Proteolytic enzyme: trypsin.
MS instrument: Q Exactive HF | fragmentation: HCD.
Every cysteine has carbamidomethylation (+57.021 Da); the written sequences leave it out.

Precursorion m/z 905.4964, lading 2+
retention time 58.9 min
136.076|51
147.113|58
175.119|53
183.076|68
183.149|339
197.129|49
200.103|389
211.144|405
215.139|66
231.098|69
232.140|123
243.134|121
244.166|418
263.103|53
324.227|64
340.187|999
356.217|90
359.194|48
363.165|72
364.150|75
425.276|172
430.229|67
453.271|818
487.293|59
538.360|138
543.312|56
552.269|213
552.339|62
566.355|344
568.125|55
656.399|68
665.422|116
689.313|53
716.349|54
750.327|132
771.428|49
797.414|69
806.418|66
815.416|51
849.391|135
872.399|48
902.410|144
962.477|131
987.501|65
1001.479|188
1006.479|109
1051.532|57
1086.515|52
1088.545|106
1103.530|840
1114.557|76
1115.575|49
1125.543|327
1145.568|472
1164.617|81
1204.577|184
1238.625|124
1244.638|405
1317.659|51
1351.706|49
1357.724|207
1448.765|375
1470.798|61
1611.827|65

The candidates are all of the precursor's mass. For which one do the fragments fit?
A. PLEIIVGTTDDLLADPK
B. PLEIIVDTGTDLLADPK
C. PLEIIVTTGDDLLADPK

Candidate A: PLEIIVGTTDDLLADPK. Matching b and y ions: 18 for A, 16 for B and 16 for C.

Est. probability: 99%
Peak assignments: 147.113 y1; 183.149 a2; 211.144 b2; 215.139 LE-CO internal; 243.134 LE internal; 244.166 y2; 340.187 b3; 356.217 LEI internal; 359.194 y3; 425.276 a4; 430.229 y4; 453.271 b4; 538.360 a5; 543.312 y5; 566.355 b5; 656.399 y6; 665.422 b6; 771.428 y7; 987.501 y9; 1088.545 y10; 1145.568 y11; 1244.638 y12; 1357.724 y13; 1470.798 y14